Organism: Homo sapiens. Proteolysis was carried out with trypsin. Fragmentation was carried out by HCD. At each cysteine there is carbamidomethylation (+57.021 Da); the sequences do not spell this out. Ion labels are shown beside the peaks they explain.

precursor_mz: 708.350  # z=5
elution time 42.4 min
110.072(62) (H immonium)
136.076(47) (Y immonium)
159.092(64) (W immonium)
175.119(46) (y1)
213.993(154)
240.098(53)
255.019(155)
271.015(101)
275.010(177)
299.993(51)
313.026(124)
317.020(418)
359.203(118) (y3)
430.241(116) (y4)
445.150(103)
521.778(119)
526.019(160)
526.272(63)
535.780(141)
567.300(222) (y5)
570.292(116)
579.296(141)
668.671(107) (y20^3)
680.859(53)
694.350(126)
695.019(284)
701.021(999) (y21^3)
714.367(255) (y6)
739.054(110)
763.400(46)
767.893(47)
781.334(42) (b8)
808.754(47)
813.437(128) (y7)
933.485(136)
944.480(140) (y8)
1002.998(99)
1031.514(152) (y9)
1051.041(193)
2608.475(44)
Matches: {"LDSTSGGYWEQVIPAGGRPPAATGHSMVFHAPSR via the M+1 peak": "90%"}
Formula: C156H234N46O47S
Intensity explained: 43%
Taxon: Homo sapiens
Measured neutral mass: 3536.714 Da (M+1 peak)
Residues the ladder does not order: L1-Y8, W9-I13, A15-H25, P32-S33